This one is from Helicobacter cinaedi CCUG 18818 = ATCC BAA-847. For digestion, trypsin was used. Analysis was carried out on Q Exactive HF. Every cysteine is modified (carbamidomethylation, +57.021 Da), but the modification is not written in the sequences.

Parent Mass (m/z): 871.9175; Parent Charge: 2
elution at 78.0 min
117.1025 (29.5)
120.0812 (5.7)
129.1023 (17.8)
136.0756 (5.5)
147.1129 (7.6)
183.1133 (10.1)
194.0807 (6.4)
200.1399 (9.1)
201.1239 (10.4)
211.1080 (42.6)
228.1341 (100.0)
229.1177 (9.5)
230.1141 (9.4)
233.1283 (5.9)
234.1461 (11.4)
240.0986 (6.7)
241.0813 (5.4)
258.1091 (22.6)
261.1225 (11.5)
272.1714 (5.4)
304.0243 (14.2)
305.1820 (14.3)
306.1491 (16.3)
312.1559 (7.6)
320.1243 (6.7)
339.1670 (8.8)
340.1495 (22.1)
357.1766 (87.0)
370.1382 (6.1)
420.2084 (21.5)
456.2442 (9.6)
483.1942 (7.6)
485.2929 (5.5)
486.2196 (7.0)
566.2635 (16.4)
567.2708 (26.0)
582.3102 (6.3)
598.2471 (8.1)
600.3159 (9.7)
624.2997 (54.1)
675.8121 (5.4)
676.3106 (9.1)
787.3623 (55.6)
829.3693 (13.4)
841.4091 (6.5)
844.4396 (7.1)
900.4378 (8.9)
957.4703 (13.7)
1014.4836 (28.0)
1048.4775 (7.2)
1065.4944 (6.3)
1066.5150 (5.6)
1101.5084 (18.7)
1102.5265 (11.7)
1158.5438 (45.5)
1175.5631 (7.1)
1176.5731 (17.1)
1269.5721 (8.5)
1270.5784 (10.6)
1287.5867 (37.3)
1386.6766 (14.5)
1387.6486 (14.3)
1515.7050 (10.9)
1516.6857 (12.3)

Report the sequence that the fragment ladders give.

The precursor's neutral mass is 1741.820 Da, given m/z 871.9175 and charge 2+.

y ladder, read from the C-terminal end, beginning with water plus a proton (19.018):
y1 147.1129: +128.0951 = K
y2 234.1461: +87.0332 = S
y3 305.1820: +71.0359 = A
y4 420.2084: +115.0264 = D
y5 567.2708: +147.0624 = F
y6 624.2997: +57.0289 = G
y7 787.3623: +163.0626 = Y
y8 900.4378: +113.0755 = L/I
y9 957.4703: +57.0325 = G
y10 1014.4836: +57.0133 = G
y11 1101.5084: +87.0248 = S
y12 1158.5438: +57.0354 = G
y13 1287.5867: +129.0429 = E
y15 1515.7050: +228.1183 = a gap, perhaps D + L/I, or E + V
What is left from the last y ion to MH+: 227.12 = a gap, perhaps A + R, or L/I + N, or Q + V

b ions read from the N-terminal end; the starting point is a proton (1.007):
b2 228.1341: +227.1268 = a gap, perhaps A + R, or L/I + N, or Q + V
b3 357.1766: +129.0425 = E
b4 456.2442: +99.0676 = V

From these steps alone: {227.1268}EVEGSGGLYGFDASK. Each L may be isoleucine.

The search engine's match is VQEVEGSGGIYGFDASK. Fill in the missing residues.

The gap of 227.1268 is VQ, calculated 227.127.
Peptide mass: 1741.816 Da (calculated).

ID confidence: 99%
Ion assignments: 147.1129 is y1 +K, 234.1461 is y2 +S, 305.1820 is y3 +A, 420.2084 is y4 +D, 567.2708 is y5 +F, 624.2997 is y6 +G, 787.3623 is y7 +Y, 900.4378 is y8 +I, 957.4703 is y9 +G, 1014.4836 is y10 +G, 1101.5084 is y11 +S, 1158.5438 is y12 +G, 1287.5867 is y13 +E, 1515.7050 is y15 +EV, 228.1341 is b2 +VQ, 357.1766 is b3 +E, 456.2442 is b4 +V, 129.1023 is y1-H2O, 1269.5721 is y13-H2O, 1270.5784 is y13-NH3, 211.1080 is b2-NH3, 339.1670 is b3-H2O, 340.1495 is b3-NH3, 200.1399 is a2, 201.1239 is int(EV-CO), 229.1177 is int(EV), 230.1141 is int(QE-CO), 240.0986 is int(QE-H2O), 258.1091 is int(QE), 320.1243 is int(GFD), 486.2196 is int(QEVE), 120.0812 is imm F, 136.0756 is imm Y